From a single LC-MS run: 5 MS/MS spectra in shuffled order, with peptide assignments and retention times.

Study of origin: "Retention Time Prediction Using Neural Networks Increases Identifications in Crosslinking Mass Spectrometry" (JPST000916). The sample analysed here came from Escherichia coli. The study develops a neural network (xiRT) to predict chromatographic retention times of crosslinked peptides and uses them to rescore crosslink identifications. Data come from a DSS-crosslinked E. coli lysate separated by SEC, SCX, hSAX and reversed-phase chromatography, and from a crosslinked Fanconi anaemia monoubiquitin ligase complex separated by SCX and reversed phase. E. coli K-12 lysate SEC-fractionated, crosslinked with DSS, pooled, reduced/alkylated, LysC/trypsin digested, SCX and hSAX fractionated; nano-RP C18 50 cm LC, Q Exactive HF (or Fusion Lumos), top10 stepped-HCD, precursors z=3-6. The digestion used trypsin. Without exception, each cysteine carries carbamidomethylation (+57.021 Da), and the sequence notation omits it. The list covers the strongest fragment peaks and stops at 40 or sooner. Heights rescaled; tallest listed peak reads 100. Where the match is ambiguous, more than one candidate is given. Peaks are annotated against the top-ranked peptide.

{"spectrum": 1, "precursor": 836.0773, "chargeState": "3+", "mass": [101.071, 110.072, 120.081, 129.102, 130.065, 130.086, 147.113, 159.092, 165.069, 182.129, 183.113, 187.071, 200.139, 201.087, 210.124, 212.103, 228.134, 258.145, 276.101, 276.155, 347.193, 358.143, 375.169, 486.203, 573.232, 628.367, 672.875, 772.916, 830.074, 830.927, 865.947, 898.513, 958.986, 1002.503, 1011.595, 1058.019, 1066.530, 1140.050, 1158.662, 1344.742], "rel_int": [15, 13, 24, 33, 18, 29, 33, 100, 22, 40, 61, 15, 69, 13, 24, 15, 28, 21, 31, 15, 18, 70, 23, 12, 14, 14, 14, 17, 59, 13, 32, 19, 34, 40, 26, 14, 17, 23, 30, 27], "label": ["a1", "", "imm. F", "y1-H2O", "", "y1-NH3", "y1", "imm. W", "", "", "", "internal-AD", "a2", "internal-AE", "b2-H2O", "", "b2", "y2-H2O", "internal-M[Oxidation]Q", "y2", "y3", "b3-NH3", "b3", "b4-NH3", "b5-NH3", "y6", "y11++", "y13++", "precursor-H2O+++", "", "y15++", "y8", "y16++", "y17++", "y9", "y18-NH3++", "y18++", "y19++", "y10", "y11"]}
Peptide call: QVM[Oxidation]QSWADAEWFLNRPALAEK
ID confidence: 0.99
Elution time: 57.7 minutes

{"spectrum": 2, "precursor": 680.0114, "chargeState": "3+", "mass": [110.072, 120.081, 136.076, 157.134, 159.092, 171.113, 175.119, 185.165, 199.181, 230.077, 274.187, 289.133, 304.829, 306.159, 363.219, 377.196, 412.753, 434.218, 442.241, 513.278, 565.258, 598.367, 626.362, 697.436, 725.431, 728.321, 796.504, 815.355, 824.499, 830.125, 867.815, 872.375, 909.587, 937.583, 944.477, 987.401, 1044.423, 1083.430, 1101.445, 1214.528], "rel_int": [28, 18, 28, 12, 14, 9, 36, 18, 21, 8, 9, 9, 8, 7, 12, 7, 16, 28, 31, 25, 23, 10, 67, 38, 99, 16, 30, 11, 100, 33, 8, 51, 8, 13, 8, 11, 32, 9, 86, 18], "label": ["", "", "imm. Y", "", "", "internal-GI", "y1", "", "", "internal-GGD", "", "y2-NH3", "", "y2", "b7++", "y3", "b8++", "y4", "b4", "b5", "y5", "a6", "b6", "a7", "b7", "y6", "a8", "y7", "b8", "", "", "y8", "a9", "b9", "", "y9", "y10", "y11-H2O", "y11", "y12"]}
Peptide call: RGIDALVVIGGDGSYMGAMR
ID confidence: 0.99
Elution time: 56.5 minutes

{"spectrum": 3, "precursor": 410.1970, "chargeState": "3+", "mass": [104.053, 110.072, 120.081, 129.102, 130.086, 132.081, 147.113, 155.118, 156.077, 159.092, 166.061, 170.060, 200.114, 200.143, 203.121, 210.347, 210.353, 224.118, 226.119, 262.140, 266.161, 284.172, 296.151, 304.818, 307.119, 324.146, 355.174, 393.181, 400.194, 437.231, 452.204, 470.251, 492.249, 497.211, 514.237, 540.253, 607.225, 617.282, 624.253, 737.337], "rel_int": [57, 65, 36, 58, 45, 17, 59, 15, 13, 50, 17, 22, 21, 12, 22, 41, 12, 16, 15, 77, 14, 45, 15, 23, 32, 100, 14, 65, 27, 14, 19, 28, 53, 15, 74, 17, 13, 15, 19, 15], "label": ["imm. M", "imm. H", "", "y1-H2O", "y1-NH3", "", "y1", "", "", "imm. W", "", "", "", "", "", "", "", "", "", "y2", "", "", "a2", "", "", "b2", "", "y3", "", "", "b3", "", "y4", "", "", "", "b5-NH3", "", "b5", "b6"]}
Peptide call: WHQDGLVMDK
ID confidence: 0.99
Elution time: 27.2 minutes

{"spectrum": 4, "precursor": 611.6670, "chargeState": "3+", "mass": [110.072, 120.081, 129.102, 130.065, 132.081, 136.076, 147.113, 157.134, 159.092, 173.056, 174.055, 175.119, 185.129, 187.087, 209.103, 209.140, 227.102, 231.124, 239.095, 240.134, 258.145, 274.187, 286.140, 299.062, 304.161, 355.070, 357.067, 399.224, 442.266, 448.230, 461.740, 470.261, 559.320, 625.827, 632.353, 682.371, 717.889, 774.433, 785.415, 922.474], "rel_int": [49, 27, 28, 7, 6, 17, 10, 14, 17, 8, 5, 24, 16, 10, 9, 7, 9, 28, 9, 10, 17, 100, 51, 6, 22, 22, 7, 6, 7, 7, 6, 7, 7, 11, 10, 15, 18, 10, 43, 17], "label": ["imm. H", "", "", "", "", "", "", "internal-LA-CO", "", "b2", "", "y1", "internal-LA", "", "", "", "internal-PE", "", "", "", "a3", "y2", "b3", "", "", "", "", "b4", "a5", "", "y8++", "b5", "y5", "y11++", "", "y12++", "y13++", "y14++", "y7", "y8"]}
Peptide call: DGLLAIAEKHPEIGDVR
ID confidence: 0.99
Elution time: 44.1 minutes

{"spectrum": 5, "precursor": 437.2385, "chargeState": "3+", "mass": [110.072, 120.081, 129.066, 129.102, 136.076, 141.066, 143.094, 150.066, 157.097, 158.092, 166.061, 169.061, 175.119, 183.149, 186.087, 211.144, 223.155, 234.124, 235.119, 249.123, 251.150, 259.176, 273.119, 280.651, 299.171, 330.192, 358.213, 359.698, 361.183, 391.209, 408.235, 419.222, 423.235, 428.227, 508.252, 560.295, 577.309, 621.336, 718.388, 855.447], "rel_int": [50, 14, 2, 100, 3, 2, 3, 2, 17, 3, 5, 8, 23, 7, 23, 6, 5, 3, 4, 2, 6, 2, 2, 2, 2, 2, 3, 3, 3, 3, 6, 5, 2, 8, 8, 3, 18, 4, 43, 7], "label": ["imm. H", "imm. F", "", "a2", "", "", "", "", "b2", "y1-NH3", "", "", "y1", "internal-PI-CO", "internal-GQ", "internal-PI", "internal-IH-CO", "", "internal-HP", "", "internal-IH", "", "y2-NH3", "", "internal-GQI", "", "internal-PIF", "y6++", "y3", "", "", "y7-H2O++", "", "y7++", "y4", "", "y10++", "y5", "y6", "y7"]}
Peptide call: GVGQIHPIFADR
ID confidence: 0.99
Elution time: 32.1 minutes